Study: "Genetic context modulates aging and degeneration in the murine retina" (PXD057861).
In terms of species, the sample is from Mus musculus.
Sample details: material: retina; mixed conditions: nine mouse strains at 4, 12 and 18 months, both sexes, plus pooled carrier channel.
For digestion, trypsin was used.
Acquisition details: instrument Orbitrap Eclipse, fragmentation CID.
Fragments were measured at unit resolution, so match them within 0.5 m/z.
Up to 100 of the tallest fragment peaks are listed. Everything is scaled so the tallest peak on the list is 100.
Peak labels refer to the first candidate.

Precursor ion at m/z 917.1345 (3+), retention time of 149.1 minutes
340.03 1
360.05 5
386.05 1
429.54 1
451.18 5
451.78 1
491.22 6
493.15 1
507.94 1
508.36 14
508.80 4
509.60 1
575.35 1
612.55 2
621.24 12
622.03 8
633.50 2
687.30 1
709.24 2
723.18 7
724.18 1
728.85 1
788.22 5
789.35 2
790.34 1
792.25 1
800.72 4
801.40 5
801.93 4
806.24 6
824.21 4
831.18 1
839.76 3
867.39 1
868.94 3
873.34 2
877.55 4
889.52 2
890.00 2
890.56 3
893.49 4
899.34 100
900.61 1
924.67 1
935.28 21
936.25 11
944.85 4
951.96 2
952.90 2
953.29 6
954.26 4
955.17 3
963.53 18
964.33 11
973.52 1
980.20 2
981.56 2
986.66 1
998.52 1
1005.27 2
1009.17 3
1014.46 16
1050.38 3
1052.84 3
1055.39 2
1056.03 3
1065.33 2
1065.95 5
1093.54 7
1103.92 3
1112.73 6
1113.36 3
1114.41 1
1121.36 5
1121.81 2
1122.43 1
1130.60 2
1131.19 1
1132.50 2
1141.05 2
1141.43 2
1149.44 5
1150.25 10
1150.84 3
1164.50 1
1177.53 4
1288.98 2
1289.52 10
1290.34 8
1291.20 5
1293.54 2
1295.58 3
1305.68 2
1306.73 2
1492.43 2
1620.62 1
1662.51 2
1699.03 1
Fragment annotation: 899.34: y14++, 935.28: b8-H2O, 963.53: y15++, 1014.46: y16++, 508.36: y2, 621.24: y3, 936.25: b8-H2O isotope, 1150.25: b21++, 723.18: b6, 953.29: b8, 806.24: b7-H2O, 360.05: b3, 451.18: y1, 1149.44: b10, 824.21: b7, 893.49: b16++, 1050.38: b9, 724.18: b6 isotope
Candidates, best first:
  [Acetyl]-STEMMTTEPVPPLELSDDILGK[TMTpro] | 0.99
Modifications: acetylation on the N-terminus and a TMTpro tag on K22
Calculated mass: 2748.3774 Da
Precursor error: +1.6 ppm
Intensity explained: 53%
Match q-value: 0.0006
From protein: Protein phosphatase 1 regulatory subunit 17 (Ppp1r17, Q9Z2E4)
Measured neutral mass: 2748.382 Da